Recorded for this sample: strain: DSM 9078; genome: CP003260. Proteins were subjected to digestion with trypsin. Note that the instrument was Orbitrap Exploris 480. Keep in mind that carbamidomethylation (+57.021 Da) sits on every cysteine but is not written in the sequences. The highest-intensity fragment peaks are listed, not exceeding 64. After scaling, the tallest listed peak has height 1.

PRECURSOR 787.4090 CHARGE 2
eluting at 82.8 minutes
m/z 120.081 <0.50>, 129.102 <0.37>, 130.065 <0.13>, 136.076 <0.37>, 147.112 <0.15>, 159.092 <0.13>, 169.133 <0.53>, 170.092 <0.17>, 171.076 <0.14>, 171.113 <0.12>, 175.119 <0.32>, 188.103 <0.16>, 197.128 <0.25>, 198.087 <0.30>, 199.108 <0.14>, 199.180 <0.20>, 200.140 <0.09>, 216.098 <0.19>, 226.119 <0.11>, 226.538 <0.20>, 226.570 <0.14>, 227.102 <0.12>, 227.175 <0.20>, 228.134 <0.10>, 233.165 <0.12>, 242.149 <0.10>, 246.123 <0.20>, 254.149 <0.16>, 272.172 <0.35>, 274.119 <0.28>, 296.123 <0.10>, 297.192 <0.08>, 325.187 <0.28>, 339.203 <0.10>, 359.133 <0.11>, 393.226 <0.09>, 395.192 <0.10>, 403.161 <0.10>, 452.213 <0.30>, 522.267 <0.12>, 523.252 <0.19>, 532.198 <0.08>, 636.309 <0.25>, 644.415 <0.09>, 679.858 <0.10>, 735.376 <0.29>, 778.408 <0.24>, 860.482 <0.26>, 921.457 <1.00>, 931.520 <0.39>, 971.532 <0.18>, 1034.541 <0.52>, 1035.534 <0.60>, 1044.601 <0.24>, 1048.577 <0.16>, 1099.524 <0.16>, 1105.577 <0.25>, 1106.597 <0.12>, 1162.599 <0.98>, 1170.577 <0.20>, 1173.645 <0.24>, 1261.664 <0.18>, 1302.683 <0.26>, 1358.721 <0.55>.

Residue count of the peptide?
14 residues in total.

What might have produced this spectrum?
{"QSPVGAIWVNEAFR": "99%"}

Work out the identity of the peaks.
921.46 y7, 1162.60 y10, 1358.72 y12, 169.13 internal PV-CO, 1034.54 y8, 120.08 Imm-F, 175.12 y1, 198.09 b2-H2O, 452.21 b5-NH3, 735.38 y6, 325.19 internal PVGA, 197.13 internal PV, 1105.58 y9, 636.31 y5, 778.41 precursor-H2O^2, 523.25 b6-NH3, 216.10 b2, 1261.66 y11, 188.10 a2, 254.15 internal PVG, 159.09 Imm-W, 522.27 y4, 679.86 y12^2, 395.19 b4-NH3, 242.15 internal GAI, 296.12 b3-NH3, 228.13 internal VGA, 393.23 y3

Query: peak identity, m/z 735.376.
The peak at m/z 735.376 comes from y6, that is, the last 6 residues (VNEAFR), charge 1+.

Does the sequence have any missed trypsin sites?
It has none.

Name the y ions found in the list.
y1, y3, y4, y5, y6, y7, y8, y9, y10, y11 and y12.

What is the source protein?
Uncharacterized protein involved in the oxidation of intracellular sulfur (Ferpe_0828, H9UBQ1), residues 14 to 27.